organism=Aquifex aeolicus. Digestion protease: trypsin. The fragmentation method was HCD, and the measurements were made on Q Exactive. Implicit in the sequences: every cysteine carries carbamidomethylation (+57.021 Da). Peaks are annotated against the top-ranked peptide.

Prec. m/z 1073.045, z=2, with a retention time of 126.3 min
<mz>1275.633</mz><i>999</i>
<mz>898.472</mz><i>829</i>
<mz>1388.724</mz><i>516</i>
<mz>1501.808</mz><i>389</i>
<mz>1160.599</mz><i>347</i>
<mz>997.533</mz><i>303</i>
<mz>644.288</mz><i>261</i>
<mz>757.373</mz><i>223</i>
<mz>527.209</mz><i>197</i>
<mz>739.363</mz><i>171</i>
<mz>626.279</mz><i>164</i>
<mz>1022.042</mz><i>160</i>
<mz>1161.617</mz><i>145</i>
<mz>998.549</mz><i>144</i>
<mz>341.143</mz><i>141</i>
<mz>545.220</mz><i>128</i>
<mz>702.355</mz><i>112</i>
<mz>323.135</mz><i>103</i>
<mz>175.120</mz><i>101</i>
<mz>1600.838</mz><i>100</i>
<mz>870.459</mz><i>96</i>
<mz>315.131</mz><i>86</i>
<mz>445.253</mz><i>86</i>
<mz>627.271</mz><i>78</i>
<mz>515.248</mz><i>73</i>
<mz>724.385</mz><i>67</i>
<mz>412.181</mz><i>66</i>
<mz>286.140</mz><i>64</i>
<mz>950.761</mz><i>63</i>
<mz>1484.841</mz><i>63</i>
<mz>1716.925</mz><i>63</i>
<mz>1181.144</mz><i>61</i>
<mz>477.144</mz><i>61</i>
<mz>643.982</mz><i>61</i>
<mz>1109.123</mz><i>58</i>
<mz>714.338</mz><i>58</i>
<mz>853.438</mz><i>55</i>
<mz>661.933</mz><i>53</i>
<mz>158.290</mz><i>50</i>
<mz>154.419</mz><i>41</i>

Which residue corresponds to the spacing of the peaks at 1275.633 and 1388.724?
A gap of 113.091 fits leucine or isoleucine (L/I), residue mass 113.084.

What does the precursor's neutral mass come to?
M = (m/z − 1.00728) × 2 = 2144.075 Da.

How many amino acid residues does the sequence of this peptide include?
A total of 20 residues.

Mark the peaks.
[(175.120, "y1"), (286.140, "int ADV"), (315.131, "int QAD"), (341.143, "b3-H2O"), (412.181, "b4-H2O"), (445.253, "y4"), (527.209, "b5-H2O"), (545.220, "b5"), (626.279, "b6-H2O"), (627.271, "b6-NH3"), (644.288, "b6"), (702.355, "y7"), (739.363, "b7-H2O"), (757.373, "b7"), (853.438, "b8-NH3"), (870.459, "b8"), (898.472, "y9"), (997.533, "y10"), (1160.599, "y11"), (1275.633, "y12"), (1388.724, "y13"), (1501.808, "y14"), (1600.838, "y15")]

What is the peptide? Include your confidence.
{"ETQADVLIN[+0.9840]YVPVGAEQAAR": 0.99}

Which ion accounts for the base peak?
The signal at m/z 1275.633 is annotated y12: the last 12 residues (NYVPVGAEQAAR), charge 1+.